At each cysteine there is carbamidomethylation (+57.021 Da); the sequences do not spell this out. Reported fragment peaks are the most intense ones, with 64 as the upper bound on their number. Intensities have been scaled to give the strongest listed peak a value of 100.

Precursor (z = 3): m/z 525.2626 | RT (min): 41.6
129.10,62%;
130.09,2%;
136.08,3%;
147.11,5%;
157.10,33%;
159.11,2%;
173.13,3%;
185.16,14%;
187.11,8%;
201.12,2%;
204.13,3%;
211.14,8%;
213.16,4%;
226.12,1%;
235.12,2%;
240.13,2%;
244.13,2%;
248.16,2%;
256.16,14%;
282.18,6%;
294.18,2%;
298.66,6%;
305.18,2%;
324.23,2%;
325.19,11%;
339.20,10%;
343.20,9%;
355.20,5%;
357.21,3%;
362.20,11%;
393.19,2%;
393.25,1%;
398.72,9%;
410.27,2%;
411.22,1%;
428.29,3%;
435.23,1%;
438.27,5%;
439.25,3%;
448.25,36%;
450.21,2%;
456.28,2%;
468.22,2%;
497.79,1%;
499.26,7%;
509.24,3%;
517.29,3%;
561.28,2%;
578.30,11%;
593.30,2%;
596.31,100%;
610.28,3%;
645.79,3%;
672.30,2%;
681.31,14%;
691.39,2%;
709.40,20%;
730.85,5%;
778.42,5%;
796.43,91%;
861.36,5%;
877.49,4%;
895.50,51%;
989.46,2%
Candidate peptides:
1) IVAATEKGDYDYTK: very likely
Mods: none
Molecular formula: C70H108N16O25
Calculated mass: 1572.7672 Da
Error: -0.8 ppm
Explained intensity: 22%
Bond coverage: 10 of 13
Interpreted peaks: 129.10: y1-H2O, 130.09: y1-NH3, 136.08: imm(Y), 147.11: y1, 185.16: a2, 213.16: b2, 248.16: y2, 357.21: b7 2+, 411.22: y3, 428.29: a5, 438.27: b5-H2O, 456.28: b5, 610.28: y10 2+, 645.79: y11 2+, 681.31: y12 2+, 730.85: y13 2+, 861.36: y7, 989.46: y8

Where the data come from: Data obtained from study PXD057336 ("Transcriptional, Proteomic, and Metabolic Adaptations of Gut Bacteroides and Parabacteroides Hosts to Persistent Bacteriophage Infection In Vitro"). Protease for the digest: trypsin. Instrument: Orbitrap Exploris 480, HCD.